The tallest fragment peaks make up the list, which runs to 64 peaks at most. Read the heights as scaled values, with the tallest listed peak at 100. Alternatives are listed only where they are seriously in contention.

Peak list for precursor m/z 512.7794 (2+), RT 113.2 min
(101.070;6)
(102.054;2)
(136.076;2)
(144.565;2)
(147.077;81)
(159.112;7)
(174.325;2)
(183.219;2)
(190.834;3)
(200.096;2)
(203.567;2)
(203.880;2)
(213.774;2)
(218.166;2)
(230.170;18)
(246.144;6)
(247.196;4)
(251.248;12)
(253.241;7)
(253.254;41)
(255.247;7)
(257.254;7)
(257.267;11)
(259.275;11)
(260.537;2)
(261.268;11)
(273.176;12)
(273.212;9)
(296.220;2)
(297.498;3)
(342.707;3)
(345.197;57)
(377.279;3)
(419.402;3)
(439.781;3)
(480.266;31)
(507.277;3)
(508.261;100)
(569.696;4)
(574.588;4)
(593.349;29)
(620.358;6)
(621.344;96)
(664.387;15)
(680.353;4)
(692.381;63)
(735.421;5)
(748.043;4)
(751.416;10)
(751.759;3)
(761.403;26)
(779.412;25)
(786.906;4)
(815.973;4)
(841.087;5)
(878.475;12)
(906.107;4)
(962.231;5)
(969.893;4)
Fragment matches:
101.070: imm(Q)
136.076: imm(Y)
147.077: y1
230.170: tag ion
246.144: y2
345.197: b1
480.266: a2
508.261: b2
593.349: a3
621.344: b3
664.387: a4
692.381: b4
751.416: a5
761.403: b5-H2O
779.412: b5
878.475: b6
Call: [+229.1629]-DYLASVQ
ID confidence: near certain, 98%
Precursor mass error: +0.3 ppm | Cleavages seen: 6 of 6 | Taxon: Mytilus galloprovincialis

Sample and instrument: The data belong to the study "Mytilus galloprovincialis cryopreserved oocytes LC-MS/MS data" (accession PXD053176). Taxonomy: Mytilus galloprovincialis. Recorded for this sample: material: oocytes; multiplexed conditions: seawater control, DMSO 1.5 M, ethylene glycol 1.5 M, each cryoprotectant with flash freezing or monitored slow freezing; fraction: 2. Digested with trypsin. Instrument for these spectra: LTQ Orbitrap Elite.